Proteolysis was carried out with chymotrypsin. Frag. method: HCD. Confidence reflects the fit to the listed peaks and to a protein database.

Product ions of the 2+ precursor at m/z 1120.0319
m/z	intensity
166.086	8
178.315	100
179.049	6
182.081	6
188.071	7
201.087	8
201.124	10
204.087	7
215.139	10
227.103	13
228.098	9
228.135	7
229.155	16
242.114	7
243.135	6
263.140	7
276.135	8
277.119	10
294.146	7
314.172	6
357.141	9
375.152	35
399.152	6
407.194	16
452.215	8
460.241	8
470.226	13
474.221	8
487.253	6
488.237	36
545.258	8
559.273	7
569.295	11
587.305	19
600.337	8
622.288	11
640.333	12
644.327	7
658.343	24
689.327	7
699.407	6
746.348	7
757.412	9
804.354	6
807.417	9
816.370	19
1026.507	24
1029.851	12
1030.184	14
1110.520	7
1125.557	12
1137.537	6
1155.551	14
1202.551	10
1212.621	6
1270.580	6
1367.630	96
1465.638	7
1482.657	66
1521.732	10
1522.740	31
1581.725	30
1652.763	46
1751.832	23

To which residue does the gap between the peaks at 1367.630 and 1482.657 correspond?
Measured gap 115.027 versus residue mass 115.027: a match to aspartate (D).

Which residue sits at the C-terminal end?
Phenylalanine, i.e. F.

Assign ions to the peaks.
166.086 y1 +F, 622.288 y5, 816.370 y7 +HG, 1026.507 y9 +PI, 1155.551 y10 +E, 1270.580 y11 +D, 1367.630 y12 +P, 1482.657 y13 +D, 1581.725 y14 +V, 1652.763 y15 +A, 1751.832 y16 +V, 375.152 b4, 488.237 b5 +I, 587.305 b6 +V, 658.343 b7 +A, 757.412 b8 +V, 1137.537 y10-H2O, 228.098 b3-H2O, 357.141 b4-H2O, 470.226 b5-H2O, 569.295 b6-H2O, 640.333 b7-H2O, 460.241 a5, 201.087 int. AE, 215.139 int. EI-CO, 227.103 int. EP, 243.135 int. EI, 314.172 int. AEI, 689.327 int. PDEPIH

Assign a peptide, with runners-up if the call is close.
SSAEIVAVDPDEPIHGPPFDF
ID confidence: 99%

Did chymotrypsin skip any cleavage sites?
Missed cleavages: 1; C-terminal to F19.

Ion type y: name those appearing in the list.
y1, y5, y7, y9, y10, y11, y12, y13, y14, y15 and y16.

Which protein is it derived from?
Desmocollin-2 (DSC2, Q02487), residues 590 to 610.